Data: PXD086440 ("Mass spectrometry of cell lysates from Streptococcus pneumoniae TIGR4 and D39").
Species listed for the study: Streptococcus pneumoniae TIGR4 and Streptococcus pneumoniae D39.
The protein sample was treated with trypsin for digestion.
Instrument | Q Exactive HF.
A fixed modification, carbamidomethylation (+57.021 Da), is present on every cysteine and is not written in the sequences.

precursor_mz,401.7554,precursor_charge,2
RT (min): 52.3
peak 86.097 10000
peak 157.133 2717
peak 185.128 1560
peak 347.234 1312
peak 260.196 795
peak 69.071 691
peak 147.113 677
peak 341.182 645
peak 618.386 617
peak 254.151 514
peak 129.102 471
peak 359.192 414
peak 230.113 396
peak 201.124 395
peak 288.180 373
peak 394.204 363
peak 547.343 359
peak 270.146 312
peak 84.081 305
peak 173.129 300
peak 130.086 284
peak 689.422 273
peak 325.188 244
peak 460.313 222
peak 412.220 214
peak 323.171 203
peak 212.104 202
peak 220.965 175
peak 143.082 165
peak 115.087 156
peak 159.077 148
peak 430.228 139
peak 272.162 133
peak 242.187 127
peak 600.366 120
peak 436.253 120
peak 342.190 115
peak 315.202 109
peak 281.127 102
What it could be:
- IAASLSLK [confident]
Modified residues: none; Monoisotopic mass: 801.4960 Da; Error: +0.3 ppm; Explained intensity: 87%; Protein match: Elongation factor G (fusA, Q04MH7); Location: 582-589; Organism: Streptococcus pneumoniae; Neutral mass: 801.496 Da; Residues the ladder does not order: none
Ions assigned:
- y1, 147.113
- y2, 260.196
- y3, 347.234
- y4, 460.313
- y5, 547.343
- y6, 618.386
- y7, 689.422
- b2, 185.128
- y1-H2O, 129.102
- y1-NH3, 130.086
- y2-H2O, 242.187
- y6-H2O, 600.366
- b4-H2O, 325.188
- a2, 157.133
- internal AA-CO, 115.087
- internal AA, 143.082
- internal AS, 159.077
- internal SL-CO, 173.129
- internal SL, 201.124
- internal AAS-H2O, 212.104
- internal AAS, 230.113
- internal ASL-H2O, 254.151
- internal ASL, 272.162
- internal ASLS, 359.192
- immonium K-NH3, 84.081
- immonium L/I, 86.097